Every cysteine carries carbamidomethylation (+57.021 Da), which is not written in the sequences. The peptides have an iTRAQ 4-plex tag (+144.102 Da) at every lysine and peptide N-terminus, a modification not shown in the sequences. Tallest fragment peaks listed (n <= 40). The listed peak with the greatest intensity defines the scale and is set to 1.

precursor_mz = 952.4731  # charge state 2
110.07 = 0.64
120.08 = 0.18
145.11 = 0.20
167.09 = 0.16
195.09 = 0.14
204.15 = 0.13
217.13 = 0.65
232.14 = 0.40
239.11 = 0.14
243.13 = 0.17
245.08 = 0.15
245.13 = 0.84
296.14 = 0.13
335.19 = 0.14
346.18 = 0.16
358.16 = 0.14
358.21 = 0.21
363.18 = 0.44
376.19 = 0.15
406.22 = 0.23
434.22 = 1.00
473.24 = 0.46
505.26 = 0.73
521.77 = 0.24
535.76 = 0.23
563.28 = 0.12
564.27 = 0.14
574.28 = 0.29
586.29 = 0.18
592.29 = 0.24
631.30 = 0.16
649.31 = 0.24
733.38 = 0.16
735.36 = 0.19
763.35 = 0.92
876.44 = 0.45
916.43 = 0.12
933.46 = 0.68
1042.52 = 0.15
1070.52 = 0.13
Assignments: 434.22 b3; 763.35 b7; 245.13 int PF; 505.26 b4; 933.46 b9; 217.13 int PF-CO; 110.07 imm. H; 473.24 int PFLD; 876.44 b8; 363.18 b2; 232.14 b1; 574.28 b5-H2O; 649.31 b6; 592.29 b5; 406.22 a3; 535.76 b10²⁺; 358.21 int PFL; 145.11 cleaved tag; 735.36 a7; 586.29 b11²⁺; 120.08 imm. F; 243.13 y2-H2O; 346.18 int TPF; 631.30 b6-H2O; 733.38 y6; 167.09 int GH-CO; 1042.52 a10; 245.08 int DE; 376.19 int FLD; 195.09 int GH; 358.16 y3-H2O; 335.19 a2; 239.11 int HT; 1070.52 b10; 296.14 int GHT; 204.15 a1; 916.43 b9-NH3
Match: SMAASGNLGHTPFLDEL [99%]
Elemental formula: C80[13C]3H130N21[15N]O27S | Share of listed intensity explained: 96% | Bond coverage: 11 of 16 | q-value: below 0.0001 | Taxon: Mus musculus | Stretches of unproven order: P12-L17

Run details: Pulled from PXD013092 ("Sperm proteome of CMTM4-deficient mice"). The analysed material came from Mus musculus. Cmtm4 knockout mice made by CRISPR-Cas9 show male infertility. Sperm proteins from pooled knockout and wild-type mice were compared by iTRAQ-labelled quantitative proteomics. Sample details: material: sperm; itraq mix: Cmtm4 knockout and wild type. Enzyme used for proteolysis: trypsin. The spectra were recorded on Q Exactive.